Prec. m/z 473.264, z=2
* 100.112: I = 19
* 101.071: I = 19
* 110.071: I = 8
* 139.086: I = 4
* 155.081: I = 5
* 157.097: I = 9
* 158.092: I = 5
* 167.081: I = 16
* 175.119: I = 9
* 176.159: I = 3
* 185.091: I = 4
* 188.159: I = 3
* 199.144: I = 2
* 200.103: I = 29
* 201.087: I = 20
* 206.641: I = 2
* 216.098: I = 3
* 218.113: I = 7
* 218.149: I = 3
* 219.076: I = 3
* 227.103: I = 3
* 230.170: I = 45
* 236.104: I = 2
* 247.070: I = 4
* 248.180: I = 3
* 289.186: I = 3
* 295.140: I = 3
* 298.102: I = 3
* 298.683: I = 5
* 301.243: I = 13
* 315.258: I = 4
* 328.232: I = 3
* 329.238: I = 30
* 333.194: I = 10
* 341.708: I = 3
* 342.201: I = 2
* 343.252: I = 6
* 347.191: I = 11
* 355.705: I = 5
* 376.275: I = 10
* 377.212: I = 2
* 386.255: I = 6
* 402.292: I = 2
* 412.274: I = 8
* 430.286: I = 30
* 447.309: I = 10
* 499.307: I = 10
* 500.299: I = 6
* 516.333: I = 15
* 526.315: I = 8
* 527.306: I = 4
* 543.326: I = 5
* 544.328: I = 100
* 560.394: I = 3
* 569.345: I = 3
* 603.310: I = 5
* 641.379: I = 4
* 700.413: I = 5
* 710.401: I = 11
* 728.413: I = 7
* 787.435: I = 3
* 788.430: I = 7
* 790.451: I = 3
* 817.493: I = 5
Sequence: (+229.16)-VTNPSQA
Estimated confidence: 0.95
Matched intensity: 65% | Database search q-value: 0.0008 | Protein's organism: Bos taurus | Measured neutral mass: 944.513 Da
Fragment annotation:
mz,ion
218.113,y(2)
329.238,b(1)
430.286,b(2)
544.328,b(3)
641.379,b(4)
728.413,b(5)
200.103,y(2)-18
201.087,y(2)-17
412.274,b(2)-18
526.315,b(3)-18
527.306,b(3)-17
710.401,b(5)-18
301.243,a(1)
402.292,a(2)
516.333,a(3)
700.413,a(5)
157.097,PS-28 internal
167.081,PS-18 internal
185.091,PS internal
216.098,TN internal
101.071,Imm-Q
230.170,intact tag

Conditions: The material is from Bos taurus. Recorded for this sample: strain: Holstein; material: blood plasma. Proteins were subjected to digestion with trypsin. Instrument | Q Exactive Plus.